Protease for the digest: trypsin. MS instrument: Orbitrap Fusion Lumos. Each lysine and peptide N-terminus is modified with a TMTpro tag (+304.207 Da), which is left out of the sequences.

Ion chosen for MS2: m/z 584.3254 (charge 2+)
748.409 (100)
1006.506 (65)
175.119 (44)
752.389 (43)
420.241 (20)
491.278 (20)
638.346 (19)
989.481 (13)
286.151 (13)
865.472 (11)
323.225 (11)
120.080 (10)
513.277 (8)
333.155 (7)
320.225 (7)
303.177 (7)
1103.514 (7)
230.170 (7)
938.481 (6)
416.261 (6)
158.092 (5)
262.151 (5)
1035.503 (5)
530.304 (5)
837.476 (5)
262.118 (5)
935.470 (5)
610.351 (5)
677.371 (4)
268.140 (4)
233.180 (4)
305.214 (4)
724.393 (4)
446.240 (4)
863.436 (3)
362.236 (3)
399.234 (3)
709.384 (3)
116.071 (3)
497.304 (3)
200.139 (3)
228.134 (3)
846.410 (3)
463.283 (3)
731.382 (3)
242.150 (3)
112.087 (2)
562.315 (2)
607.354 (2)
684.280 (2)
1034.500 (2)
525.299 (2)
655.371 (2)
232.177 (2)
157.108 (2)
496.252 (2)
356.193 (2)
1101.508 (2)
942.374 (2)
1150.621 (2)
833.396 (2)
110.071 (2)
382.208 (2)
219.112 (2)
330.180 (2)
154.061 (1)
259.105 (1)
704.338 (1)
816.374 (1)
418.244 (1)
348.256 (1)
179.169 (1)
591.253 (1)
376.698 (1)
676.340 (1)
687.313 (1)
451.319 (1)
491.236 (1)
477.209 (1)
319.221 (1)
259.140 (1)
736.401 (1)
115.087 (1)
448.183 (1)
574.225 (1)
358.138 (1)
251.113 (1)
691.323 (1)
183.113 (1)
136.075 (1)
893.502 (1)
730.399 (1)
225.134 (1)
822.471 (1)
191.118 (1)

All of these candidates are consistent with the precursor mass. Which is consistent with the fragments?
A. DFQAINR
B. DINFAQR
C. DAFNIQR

The peptide is DAFNIQR (C). Matched b and y fragment ions: 3 for A, 5 for B and 11 for C.

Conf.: 99%
Marked peaks:
112.087: imm R-NH3
120.080: imm F
157.108: y1-H2O
158.092: y1-NH3
175.119: y1
191.118: internal AF-CO
200.139: internal NI-CO
219.112: internal AF
228.134: internal NI
242.150: internal IQ
262.118: internal FN
286.151: y2-NH3
303.177: y2
305.214: tag ion
333.155: internal AFN
356.193: internal NIQ
399.234: y3-NH3
416.261: y3
420.241: b1
446.240: internal AFNI
463.283: a2
491.278: b2
513.277: y4-NH3
530.304: y4
610.351: a3
638.346: b3
677.371: y5
724.393: a4
731.382: y6-NH3
748.409: y6
752.389: b4
837.476: a5
865.472: b5